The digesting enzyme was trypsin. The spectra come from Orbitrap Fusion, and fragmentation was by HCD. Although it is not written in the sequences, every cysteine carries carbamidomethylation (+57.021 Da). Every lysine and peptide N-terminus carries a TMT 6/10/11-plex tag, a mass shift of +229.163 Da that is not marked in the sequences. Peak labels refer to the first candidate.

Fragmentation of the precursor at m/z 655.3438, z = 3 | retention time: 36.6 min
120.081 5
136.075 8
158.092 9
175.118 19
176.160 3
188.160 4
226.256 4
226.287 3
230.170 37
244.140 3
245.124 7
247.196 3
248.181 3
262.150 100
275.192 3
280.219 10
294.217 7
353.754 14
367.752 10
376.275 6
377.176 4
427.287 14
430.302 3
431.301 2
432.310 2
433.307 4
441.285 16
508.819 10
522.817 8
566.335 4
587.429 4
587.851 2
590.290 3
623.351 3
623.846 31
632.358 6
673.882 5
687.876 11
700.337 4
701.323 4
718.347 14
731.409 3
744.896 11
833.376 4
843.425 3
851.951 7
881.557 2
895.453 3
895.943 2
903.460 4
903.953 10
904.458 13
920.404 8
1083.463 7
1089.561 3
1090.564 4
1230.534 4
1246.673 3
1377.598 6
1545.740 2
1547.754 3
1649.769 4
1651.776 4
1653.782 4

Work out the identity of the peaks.
175.118 y1 +R
262.150 y2 +S
377.176 y3 +D
590.290 y5 +NV
718.347 y6 +Q
833.376 y7 +D
920.404 y8 +S
1083.463 y9 +Y
1230.534 y10 +F
1377.598 y11 +F
587.429 b1 +K
294.217 b1^2
367.752 b2^2 +F
881.557 b3 +F
441.285 b3^2
522.817 b4^2 +Y
566.335 b5^2 +S
1246.673 b6 +D
623.846 b6^2
687.876 b7^2 +Q
744.896 b8^2 +N
851.951 b10^2 +VD
895.453 b11^2 +S
158.092 y1-17
244.140 y2-18
245.124 y2-17
700.337 y6-18
701.323 y6-17
843.425 b10-17^2
120.081 immonium F
136.075 immonium Y
230.170 intact tag

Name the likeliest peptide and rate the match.
KFFYSDQNVDSR - very high